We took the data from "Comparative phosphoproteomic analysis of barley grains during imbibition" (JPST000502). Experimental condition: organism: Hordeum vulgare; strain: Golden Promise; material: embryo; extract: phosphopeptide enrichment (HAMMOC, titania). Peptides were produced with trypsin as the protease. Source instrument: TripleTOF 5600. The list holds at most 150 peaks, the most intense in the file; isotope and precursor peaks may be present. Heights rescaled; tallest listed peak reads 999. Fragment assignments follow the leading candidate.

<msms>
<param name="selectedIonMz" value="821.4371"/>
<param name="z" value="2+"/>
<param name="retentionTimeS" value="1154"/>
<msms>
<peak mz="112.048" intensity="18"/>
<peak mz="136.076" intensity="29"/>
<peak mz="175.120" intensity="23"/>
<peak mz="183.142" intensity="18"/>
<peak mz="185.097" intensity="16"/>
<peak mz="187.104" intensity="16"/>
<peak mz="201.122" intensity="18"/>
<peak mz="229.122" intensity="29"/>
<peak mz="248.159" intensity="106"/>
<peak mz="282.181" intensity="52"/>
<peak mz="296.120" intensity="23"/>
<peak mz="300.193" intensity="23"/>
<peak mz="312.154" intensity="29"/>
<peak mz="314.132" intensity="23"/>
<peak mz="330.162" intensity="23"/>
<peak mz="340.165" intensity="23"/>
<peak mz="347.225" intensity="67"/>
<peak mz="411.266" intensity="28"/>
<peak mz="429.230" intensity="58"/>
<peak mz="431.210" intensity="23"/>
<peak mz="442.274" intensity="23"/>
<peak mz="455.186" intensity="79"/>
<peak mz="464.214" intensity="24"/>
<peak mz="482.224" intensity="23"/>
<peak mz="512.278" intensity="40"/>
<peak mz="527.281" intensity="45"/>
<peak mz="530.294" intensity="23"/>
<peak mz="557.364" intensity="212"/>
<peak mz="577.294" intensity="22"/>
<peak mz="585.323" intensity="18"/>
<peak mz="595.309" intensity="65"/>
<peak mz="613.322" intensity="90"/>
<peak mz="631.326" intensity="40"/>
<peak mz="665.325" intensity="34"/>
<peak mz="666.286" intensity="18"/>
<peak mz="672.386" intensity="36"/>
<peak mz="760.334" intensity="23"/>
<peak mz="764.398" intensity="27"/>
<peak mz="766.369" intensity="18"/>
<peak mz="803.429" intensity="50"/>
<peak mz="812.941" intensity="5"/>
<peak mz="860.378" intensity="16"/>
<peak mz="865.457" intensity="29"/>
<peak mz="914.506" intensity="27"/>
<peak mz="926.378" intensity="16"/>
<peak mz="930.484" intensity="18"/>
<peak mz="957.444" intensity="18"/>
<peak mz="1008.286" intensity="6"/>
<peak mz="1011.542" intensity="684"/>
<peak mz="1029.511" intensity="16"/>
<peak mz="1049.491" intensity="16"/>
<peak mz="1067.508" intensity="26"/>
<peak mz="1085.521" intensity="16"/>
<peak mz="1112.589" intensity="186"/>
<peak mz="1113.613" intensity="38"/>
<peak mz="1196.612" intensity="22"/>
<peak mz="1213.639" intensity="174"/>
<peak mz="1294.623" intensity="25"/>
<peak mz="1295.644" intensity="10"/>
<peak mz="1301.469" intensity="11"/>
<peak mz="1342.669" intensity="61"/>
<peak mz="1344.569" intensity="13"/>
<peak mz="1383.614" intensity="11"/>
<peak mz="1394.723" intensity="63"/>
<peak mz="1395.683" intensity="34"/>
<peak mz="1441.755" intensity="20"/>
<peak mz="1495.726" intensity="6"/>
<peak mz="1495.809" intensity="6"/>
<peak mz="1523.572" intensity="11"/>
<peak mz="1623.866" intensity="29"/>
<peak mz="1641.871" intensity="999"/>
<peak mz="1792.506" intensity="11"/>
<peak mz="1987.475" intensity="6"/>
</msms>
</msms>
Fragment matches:
y2	248.159
y3	347.225
y5	557.364
y6	672.386
y8	914.506
y9	1011.542
y10	1112.589
y11	1213.639
y12	1342.669
y13	1441.755
b2	201.122
b3	300.193
b4	429.230
b6	631.326
b10	1085.521
b12	1295.644
b13	1394.723
y11-NH3	1196.612
b3-H2O	282.181
b5-H2O	512.278
b6-H2O	613.322
b10-H2O	1067.508
prec	1641.871
int. VET-H2O	312.154
int. VET	330.162
int. VETT	431.210
int. PNQD	455.186
int. PNQDPL	665.325
Top hit: LSVETTPNQDPLVTK
Chance of being right: 0.99
Alternatives: none
Mods: none; Calculated monoisotopic mass: 1640.8621 Da; Precursor mass error: -1.5 ppm; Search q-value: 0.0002; Observed mass: 1640.860 Da; Residues whose order the peaks leave open: L1-S2, N8-Q9, P11-L12, T14-K15